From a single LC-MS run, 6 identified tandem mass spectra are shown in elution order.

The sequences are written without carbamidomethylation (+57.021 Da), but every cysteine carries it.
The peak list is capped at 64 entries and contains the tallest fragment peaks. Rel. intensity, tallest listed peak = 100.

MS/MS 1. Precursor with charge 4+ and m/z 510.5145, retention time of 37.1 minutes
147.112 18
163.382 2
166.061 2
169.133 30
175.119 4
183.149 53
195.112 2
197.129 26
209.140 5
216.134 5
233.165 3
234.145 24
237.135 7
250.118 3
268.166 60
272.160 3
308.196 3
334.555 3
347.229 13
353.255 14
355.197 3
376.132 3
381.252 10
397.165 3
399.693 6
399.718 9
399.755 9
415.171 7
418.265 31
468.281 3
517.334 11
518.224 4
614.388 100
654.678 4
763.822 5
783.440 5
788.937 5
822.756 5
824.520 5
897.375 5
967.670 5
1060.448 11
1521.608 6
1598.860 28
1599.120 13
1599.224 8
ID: EDKYGAHNYHPLPVALSK
Estimated probability: 90%
Fragment ions: y(6)+ (614.388), internal PVA (268.166), y(4)+ (418.265), y(2)+ (234.145), y(1)+ (147.112), y(3)+ (347.229), y(5)+ (517.334), b(9)-H2O+ (1060.448), internal LPVA (381.252), internal HNY (415.171), b(8)-H2O+ (897.375), y(2)-H2O+ (216.134), y(8)+ (824.520), b(4)-H2O+ (518.224), internal PVALS (468.281), internal ALS (272.160), internal PLP (308.196)

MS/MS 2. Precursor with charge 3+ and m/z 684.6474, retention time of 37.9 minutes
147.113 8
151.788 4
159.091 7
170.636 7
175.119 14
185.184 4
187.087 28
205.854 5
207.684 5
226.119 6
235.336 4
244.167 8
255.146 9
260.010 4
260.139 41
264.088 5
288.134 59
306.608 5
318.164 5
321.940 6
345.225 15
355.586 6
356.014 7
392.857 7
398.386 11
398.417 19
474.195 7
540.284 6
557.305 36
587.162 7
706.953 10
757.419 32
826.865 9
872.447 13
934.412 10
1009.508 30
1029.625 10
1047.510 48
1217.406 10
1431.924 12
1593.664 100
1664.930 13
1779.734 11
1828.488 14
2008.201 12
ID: TWICSEHEHDTVPDVAR
Estimated probability: 90%
Fragment ions: b(2)+ (288.134), a(2)+ (260.139), y(5)+ (557.305), y(7)+ (757.419), y(9)+ (1009.508), y(3)+ (345.225), y(1)+ (175.119), y(8)+ (872.447), imm W (159.091), y(5)-NH3+ (540.284)

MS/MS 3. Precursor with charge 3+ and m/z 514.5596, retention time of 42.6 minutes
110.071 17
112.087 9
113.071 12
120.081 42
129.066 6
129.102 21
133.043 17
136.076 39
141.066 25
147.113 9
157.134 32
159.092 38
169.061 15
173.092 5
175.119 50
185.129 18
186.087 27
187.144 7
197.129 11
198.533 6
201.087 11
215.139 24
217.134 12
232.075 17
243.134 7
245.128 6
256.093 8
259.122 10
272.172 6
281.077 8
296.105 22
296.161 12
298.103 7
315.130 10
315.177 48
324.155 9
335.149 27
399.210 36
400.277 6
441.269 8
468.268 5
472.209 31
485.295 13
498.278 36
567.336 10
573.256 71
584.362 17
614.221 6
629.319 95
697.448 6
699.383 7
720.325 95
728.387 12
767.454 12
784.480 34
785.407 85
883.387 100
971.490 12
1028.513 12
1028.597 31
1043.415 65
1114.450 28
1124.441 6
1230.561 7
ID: NAELACYFTHCR
Estimated probability: 99%
Fragment ions: y(6)+ (883.387), y(5)+ (720.325), y(4)+ (573.256), y(7)+ (1043.415), y(1)+ (175.119), imm F (120.081), imm Y (136.076), y(3)+ (472.209), y(8)+ (1114.450), b(2)+ (186.087), y(2)+ (335.149), internal EL-CO (215.139), internal AC (232.075), imm C(cam) (133.043), imm H (110.071), b(2)-NH3+ (169.061), internal AE (201.087), b(3)+ (315.130), imm R-NH3 (112.087), internal EL (243.134), b(3)-NH3+ (298.103), internal AE-CO (173.092)
Probable co-eluting peptide: LAQDSGWGVMVSHR, 3+, precursor 514.92. Ions: b(2)+ (185.129), y(3)+ (399.210), y(4)+ (498.278), y(5)+ (629.319), y(6)+ (728.387), y(7)+ (785.407), y(8)+ (971.490), y(9)+ (1028.513), y(11)+ (1230.561)

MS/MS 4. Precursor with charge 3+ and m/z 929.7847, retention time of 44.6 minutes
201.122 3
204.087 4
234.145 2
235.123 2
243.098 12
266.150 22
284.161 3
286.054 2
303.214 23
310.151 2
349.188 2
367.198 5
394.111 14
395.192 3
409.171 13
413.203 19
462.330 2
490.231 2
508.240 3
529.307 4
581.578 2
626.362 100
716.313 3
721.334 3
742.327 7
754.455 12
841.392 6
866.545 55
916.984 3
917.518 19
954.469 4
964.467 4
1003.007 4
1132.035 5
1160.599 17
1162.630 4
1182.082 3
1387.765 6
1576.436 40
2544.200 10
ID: (+42.01)-AEPSVEEGDLESDVKNEYKPPEKR
Estimated probability: 90%
Fragment ions: y(5)+ (626.362), y(2)+ (303.214), internal PSV-H2O (266.150), internal EPSV (413.203), y(7)+ (917.518), y(9)+ (1160.599), b(4)-H2O+ (409.171), b(2)+ (243.098), y(6)+ (754.455), y(11)+ (1387.765), y(4)+ (529.307), internal PSV (284.161), b(5)-H2O+ (508.240)

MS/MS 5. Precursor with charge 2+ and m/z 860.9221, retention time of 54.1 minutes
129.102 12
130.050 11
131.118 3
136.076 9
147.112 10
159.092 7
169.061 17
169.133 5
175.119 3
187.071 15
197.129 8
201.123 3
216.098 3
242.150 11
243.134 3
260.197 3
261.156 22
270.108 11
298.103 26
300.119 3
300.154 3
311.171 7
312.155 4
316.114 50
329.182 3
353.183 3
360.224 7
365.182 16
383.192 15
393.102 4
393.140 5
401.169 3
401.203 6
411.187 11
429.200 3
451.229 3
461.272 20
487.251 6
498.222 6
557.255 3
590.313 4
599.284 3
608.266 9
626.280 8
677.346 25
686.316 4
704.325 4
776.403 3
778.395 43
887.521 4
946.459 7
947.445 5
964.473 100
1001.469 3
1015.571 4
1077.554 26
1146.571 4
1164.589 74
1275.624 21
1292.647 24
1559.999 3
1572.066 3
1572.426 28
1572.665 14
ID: EGEIQSIWTSETVNK
Estimated probability: 99%
Fragment ions: y(8)+ (964.473), y(10)+ (1164.589), b(3)+ (316.114), y(7)+ (778.395), y(9)+ (1077.554), b(3)-H2O+ (298.103), y(6)+ (677.346), y(11)+ (1292.647), y(2)+ (261.156), y(11)-NH3+ (1275.624), y(4)+ (461.272), b(2)-H2O+ (169.061), b(2)+ (187.071), y(1)-H2O+ (129.102), internal IQ (242.150), b(4)-H2O+ (411.187), y(1)+ (147.112), b(6)-H2O+ (626.280), imm W (159.092), y(3)+ (360.224), internal IQS-H2O (311.171), y(8)-H2O+ (946.459), a(4)+ (401.203), y(8)-NH3+ (947.445), y(5)+ (590.313), y(10)-H2O+ (1146.571), internal SI (201.123), internal QS (216.098), internal EI (243.134), b(4)+ (429.200), internal GEI (300.154), internal IQS (329.182), b(5)+ (557.255)

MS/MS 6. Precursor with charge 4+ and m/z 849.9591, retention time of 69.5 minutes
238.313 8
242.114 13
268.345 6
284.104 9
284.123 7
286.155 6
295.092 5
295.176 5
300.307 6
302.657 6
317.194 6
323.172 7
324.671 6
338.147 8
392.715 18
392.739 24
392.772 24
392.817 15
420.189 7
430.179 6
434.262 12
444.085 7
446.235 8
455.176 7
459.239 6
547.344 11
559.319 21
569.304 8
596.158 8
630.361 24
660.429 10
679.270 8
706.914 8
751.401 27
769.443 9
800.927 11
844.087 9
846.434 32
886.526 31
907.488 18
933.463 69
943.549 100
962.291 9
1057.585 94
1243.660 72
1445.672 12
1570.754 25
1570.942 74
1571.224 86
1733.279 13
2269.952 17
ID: KCNTVLIRGPAGAYVVNPGSVWNGPELLSSLK
Estimated probability: 90%
Fragment ions: y(9)+ (943.549), y(10)+ (1057.585), y(11)+ (1243.660), y(8)+ (886.526), b(14)++ (751.401), b(17)++ (907.488), internal PGS (242.114), y(4)+ (434.262), y(5)+ (547.344), b(15)++ (800.927), y(6)+ (660.429), internal GPE (284.123)

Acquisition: Source species: Schistosoma mansoni. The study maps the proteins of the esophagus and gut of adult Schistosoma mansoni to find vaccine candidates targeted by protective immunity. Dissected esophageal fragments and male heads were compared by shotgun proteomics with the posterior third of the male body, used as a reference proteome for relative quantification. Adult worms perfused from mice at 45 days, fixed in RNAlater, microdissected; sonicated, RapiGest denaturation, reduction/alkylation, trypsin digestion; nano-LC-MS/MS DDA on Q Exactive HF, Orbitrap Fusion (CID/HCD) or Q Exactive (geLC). Recorded for this sample: material: esophageal fragment; time: adult, 45 days after mouse infection. The protease here was trypsin.